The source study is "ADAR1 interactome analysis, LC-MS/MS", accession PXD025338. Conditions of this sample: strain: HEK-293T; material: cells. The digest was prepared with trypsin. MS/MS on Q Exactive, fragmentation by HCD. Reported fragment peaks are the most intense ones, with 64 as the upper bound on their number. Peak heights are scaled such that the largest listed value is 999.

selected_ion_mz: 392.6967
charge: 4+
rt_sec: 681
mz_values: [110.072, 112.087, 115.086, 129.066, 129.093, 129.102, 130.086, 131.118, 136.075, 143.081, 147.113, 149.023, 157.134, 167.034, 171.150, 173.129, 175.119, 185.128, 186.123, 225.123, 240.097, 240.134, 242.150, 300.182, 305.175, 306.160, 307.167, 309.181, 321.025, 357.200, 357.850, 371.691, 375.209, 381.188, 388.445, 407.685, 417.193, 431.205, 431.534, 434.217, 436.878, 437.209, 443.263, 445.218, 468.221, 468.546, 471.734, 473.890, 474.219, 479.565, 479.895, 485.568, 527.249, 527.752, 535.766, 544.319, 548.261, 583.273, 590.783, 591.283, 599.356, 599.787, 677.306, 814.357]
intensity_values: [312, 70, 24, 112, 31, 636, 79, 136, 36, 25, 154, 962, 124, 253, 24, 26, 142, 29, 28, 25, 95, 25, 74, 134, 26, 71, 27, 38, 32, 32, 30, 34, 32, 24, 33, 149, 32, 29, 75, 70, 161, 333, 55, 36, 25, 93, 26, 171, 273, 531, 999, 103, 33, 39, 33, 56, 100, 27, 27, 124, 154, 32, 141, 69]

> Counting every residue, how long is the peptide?
12 residues in total.

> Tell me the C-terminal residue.
Arginine, R.

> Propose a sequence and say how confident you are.
LQQQQKHENQMR
Estimated confidence: fairly high, 90%

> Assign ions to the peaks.
y1+ (175.119); y2+ (306.160); y3+ (434.217); y4+ (548.261); y5+ (677.306); y6+ (814.357); y6++ (407.685); y7++ (471.734); y8++ (535.766); y9++ (599.787); y11+++ (485.568); b2+ (242.150); y3-NH3+ (417.193); y8-NH3++ (527.249); y9-H2O++ (590.783); y9-NH3++ (591.283); b2-NH3+ (225.123); parent-NH3++++ (388.445); imm(H) (110.072); imm(R-NH3) (112.087); y8-NH3++ M+1 (527.752)

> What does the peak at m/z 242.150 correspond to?
m/z 242.150 is labelled b2+, which refers to the first 2 residues (LQ), charge 1+.

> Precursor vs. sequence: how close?
The m/z should be 392.6994 in theory, so the error is -6.9 ppm.

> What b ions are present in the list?
b2.

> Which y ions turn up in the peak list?
y1, y2, y3, y4, y5, y6, y7, y8, y9 and y11.